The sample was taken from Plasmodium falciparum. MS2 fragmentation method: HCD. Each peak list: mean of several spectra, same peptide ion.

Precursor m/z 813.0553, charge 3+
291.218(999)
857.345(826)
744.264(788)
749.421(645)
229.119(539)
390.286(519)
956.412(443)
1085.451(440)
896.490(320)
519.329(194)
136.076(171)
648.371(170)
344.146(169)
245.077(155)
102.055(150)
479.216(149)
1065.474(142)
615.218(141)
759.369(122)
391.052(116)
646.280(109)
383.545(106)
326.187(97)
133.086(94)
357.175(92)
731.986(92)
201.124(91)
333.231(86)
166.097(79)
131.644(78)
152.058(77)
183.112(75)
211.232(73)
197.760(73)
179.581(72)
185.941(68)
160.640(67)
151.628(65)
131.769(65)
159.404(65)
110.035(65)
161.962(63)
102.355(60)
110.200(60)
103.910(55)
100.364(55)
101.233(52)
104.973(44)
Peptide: (itraq4)-SS(ph)TDEIVEVEDLFTEEVK(itraq4)
Certainty: 60%
Other contenders: (itraq4)-SST(ph)DEIVEVEDLFTEEVK(itraq4) (25%); (itraq4)-S(ph)STDEIVEVEDLFTEEVK(itraq4) (10%)
Interpreted peaks for the leading candidate: {"y1": 291.218, "b6": 857.345, "b5": 744.264, "y5": 749.421, "VE internal": 229.119, "y2": 390.286, "b7": 956.412, "b8": 1085.451, "y6": 896.490, "y3": 519.329, "y4": 648.371, "VED internal": 344.146, "DE internal": 245.077, "E immonium": 102.055, "b4": 615.218, "b6-98": 759.369, "b5-98": 646.280, "VE-28 internal": 201.124}